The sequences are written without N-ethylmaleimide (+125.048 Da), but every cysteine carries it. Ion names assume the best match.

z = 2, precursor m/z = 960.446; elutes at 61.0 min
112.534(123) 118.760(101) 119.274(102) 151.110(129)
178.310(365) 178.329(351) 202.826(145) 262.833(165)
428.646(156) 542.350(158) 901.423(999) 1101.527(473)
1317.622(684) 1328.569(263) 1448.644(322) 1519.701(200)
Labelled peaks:
mz,ion
901.423,y7
1101.527,y9
1317.622,y11
1448.644,y12
1519.701,y13
Candidates, best first:
1) LASEAMSESLPLEEEER (very likely, 90%)
Explained intensity: 57% | Backbone bonds with an ion: 5 of 16 | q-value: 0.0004 | Order taken from the database: L1-E4, S7-E8, S9-L10, P11-R17

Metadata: The study covers Yarrowia lipolytica and Rhodotorula toruloides. Sample details: strain: IFO0880; material: cells; method: label-free data-dependent acquisition, Orbitrap Fusion Lumos. Protein cleavage by trypsin. Precursor fragmentation: HCD.